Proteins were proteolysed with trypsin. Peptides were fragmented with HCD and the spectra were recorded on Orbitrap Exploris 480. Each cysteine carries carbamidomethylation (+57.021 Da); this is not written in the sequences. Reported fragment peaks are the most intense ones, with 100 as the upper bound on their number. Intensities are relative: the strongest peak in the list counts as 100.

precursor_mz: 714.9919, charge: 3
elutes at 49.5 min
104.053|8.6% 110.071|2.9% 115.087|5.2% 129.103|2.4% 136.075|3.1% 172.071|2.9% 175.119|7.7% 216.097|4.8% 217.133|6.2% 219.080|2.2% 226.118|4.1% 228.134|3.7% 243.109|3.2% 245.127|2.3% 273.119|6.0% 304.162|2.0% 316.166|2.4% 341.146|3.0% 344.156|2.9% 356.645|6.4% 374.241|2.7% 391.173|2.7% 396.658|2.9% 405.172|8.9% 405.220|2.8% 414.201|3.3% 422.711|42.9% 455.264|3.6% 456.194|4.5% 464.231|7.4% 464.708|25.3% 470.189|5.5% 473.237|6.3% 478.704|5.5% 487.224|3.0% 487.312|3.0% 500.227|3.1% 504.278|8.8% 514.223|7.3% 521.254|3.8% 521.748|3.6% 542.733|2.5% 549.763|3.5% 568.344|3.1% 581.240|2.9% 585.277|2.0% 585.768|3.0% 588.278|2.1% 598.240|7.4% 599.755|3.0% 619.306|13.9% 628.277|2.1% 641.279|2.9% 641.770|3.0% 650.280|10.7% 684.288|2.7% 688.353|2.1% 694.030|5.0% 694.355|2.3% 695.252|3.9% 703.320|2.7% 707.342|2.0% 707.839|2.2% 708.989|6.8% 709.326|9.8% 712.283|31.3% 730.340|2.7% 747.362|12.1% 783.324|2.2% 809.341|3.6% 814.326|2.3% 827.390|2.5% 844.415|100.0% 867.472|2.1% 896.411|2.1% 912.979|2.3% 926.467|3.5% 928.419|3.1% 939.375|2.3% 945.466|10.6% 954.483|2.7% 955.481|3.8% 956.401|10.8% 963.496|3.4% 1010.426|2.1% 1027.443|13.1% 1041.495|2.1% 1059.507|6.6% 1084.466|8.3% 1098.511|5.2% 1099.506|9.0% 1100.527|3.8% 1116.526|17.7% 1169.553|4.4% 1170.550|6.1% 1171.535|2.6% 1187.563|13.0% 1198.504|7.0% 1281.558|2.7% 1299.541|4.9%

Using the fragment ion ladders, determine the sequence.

The precursor at m/z 714.9919 with charge 3+ has a neutral mass of 2141.954 Da.

y ladder from the C-terminus, baseline water + proton = 19.018:
y1 175.119: +156.101 = R
y2 304.162: +129.043 = E
y4 504.278: +200.116 = a gap that fits L/I + S, or T + V (order open)
y5 619.306: +115.028 = D
y6 747.362: +128.056 = Q
y7 844.415: +97.053 = P
y8 945.466: +101.051 = T
y9 1059.507: +114.041 = N
y10 1116.526: +57.019 = G
y11 1187.563: +71.037 = A
How far from the last y ion to MH+? 955.40 = a gap, left open

We read the b series from the N-terminus, starting from a proton (1.007):
b ion 598.240: +597.233 = a gap, left open
b ion 712.283: +114.043 = N
b ion 809.341: +97.058 = P
b ion 956.401: +147.060 = F
b ion 1027.443: +71.042 = A
b ion 1084.466: +57.023 = G
b ion 1198.504: +114.038 = N
b ion 1299.541: +101.037 = T

From these steps alone: <gap 597.233>NPFAGNTPQD<gap 200.116>ER.

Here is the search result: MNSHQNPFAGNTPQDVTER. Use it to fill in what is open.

Gap 597.233 -> MNSHQ (597.233)
Gap 200.116 -> VT (200.116)
The whole peptide comes to 2141.955 Da, against 2141.954 measured.

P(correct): 99%
Peak labels: 104.053 (imm(M)), 110.071 (imm(H)), 172.071 (int GN), 175.119 (y1), 216.097 (int NT), 217.133 (int PF-CO), 226.118 (int PQ), 243.109 (int QN), 245.127 (int PF), 273.119 (int GNT), 304.162 (y2), 316.166 (int PFA), 341.146 (int PQD), 344.156 (int AGNT), 356.645 (b6 2+), 396.658 (b7-NH3 2+), 405.172 (b7 2+), 414.201 (y7-NH3 2+), 422.711 (y7 2+), 464.231 (y8-H2O 2+), 473.237 (y8 2+), 478.704 (b8 2+), 504.278 (y4), 514.223 (b9 2+), 521.254 (y9-H2O 2+), 521.748 (y9-NH3 2+), 542.733 (b10 2+), 549.763 (y10-H2O 2+), 585.277 (y11-H2O 2+), 585.768 (y11-NH3 2+), 588.278 (int PFAGNT), 598.240 (b5), 599.755 (b11 2+), 619.306 (y5), 641.279 (b12-H2O 2+), 641.770 (b12-NH3 2+), 650.280 (b12 2+), 684.288 (a6), 695.252 (b6-NH3), 707.342 (y13-H2O 2+), 707.839 (y13-NH3 2+), 708.989 (p-H2O 3+), 709.326 (p-H2O 3+ iso1), 712.283 (b6), 730.340 (y6-NH3), 747.362 (y6), 809.341 (b7), 827.390 (y7-NH3), 844.415 (y7), 939.375 (b8-NH3), 945.466 (y8), 956.401 (b8), 1027.443 (b9), 1041.495 (y9-H2O), 1059.507 (y9), 1084.466 (b10), 1098.511 (y10-H2O), 1099.506 (y10-NH3), 1116.526 (y10), 1169.553 (y11-H2O), 1170.550 (y11-NH3), 1187.563 (y11), 1198.504 (b11), 1299.541 (b12)